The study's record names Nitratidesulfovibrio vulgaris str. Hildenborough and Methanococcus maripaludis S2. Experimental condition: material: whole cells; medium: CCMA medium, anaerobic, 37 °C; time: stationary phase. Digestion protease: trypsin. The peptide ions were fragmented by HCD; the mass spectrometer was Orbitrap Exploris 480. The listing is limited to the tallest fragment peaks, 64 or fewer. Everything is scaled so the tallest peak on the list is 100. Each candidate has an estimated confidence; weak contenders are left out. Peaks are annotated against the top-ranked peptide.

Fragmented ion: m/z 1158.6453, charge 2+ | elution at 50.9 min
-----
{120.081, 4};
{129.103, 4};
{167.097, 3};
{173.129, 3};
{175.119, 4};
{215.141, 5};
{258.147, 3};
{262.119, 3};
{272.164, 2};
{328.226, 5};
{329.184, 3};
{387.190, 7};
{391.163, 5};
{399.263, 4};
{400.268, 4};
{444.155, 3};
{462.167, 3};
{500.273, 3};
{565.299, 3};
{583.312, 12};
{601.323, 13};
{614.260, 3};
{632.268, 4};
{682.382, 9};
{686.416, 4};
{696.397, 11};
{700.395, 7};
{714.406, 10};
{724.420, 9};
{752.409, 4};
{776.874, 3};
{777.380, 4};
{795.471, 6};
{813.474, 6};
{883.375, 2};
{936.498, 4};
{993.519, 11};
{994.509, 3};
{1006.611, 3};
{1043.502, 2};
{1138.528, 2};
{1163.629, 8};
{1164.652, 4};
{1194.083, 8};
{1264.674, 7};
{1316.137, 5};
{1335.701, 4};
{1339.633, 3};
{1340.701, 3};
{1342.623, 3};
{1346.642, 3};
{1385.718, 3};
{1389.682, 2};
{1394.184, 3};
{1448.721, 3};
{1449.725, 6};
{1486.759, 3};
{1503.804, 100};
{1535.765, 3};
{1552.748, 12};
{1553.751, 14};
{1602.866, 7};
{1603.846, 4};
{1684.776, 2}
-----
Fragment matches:
m/z 175.119: y1 +R
m/z 724.420: y6
m/z 936.498: y8 +PD
m/z 993.519: y9 +G
m/z 1163.629: y11 +GL
m/z 1264.674: y12 +T
m/z 1335.701: y13 +A
m/z 1503.804: y15 +PA
m/z 752.409: y15++
m/z 1602.866: y16 +V
m/z 215.141: b2 +TL
m/z 328.226: b3 +L
m/z 399.263: b4 +A
m/z 601.323: b6 +SD
m/z 714.406: b7 +L
m/z 813.474: b8 +V
m/z 1486.759: y15-NH3
m/z 583.312: b6-H2O
m/z 696.397: b7-H2O
m/z 795.471: b8-H2O
m/z 686.416: a7
m/z 272.164: internal LAS
m/z 329.184: internal TGLG
m/z 387.190: internal LASD
m/z 120.081: Imm-F
Putative peptide: TLLASDLVPAATGLGPDFFLAAR
How sure: almost certain
Cleavages seen: 13 of 22; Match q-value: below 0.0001; Organism: Nitratidesulfovibrio vulgaris; Precursor neutral mass: 2315.276 Da